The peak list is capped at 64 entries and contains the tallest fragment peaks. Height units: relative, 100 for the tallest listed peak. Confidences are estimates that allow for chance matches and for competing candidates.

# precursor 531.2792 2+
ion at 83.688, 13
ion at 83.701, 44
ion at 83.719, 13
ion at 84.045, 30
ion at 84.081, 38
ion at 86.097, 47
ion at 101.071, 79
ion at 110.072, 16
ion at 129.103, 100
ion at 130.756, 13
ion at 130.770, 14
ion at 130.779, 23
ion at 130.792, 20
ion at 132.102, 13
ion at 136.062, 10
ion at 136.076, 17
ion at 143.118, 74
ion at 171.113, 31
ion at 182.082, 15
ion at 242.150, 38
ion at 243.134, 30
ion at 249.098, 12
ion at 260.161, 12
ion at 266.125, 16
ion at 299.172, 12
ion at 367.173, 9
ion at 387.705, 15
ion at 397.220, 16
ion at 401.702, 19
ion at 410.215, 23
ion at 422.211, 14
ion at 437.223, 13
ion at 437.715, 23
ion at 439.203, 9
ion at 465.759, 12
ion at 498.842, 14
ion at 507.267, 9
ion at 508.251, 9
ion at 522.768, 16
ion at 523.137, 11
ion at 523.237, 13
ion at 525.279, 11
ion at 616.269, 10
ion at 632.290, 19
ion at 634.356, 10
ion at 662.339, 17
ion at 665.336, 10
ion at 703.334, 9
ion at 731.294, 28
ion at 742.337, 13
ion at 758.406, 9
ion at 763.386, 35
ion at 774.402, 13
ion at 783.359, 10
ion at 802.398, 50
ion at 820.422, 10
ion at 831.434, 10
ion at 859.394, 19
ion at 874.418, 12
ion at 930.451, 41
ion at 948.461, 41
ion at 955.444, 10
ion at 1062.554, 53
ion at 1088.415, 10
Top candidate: GLQTHQHQL
Confidence in the match: very high, 98%
Alternatives: n/a
Mods: none | Molecular formula: C45H72N16O14 | Share of listed intensity explained: 49% | Cleavages seen: 7 of 8 | Observed mass: 1060.544 Da
Ions assigned: imm. Q-NH3 at 84.05, imm. L/I at 86.10, imm. Q at 101.07, imm. H at 110.07, y1 at 132.10, a2 at 143.12, b2 at 171.11, y2-H2O at 242.15, y2-NH3 at 243.13, y2 at 260.16, b3 at 299.17, internal QTH at 367.17, y3 at 397.22, b7++ at 401.70, y7-H2O++ at 437.22, y7-NH3++ at 437.72, y4-H2O at 507.27, y4-NH3 at 508.25, precursor-NH3++ at 522.77, y4 at 525.28, y5 at 662.34, b6 at 665.34, y6 at 763.39, a7 at 774.40, b7 at 802.40, y7-NH3 at 874.42, b8 at 930.45

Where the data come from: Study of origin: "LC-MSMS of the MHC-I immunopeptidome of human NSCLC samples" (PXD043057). Species of origin: Homo sapiens. Sample details: material: lung tumor tissue; clinical group: non-small cell lung carcinoma; extract: MHC class I immunoprecipitation (W6/32), eluted peptides. No protease was added before measurement. Acquisition instrument: orbitrap.